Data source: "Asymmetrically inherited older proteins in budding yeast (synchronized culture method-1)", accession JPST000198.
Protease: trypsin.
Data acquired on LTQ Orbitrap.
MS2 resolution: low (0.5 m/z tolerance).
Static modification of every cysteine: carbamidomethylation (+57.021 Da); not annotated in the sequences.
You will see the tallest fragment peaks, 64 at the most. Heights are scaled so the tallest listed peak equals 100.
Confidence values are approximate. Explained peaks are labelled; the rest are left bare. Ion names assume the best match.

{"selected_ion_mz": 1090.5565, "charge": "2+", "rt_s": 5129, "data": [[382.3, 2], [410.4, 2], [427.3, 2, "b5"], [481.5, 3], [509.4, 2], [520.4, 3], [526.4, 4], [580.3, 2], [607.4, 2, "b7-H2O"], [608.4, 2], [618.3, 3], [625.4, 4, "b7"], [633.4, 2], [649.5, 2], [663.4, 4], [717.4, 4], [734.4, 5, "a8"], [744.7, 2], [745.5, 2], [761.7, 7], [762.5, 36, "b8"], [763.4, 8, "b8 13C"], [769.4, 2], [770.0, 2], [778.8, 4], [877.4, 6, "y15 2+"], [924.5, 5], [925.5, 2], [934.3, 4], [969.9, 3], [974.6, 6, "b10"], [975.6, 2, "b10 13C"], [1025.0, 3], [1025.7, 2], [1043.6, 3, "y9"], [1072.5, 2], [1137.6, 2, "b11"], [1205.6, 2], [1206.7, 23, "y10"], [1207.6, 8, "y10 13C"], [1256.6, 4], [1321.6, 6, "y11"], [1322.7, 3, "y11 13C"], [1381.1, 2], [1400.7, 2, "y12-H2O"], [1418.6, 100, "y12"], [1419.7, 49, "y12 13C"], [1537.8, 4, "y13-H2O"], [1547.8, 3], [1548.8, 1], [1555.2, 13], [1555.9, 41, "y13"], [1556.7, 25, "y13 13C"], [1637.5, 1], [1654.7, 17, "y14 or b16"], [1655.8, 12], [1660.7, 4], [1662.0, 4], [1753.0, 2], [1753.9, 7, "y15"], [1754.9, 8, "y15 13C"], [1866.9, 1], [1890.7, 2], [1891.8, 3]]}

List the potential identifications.
GGQAIVVHPDYLYGAITEDR[Label:13C(6)] (very strong)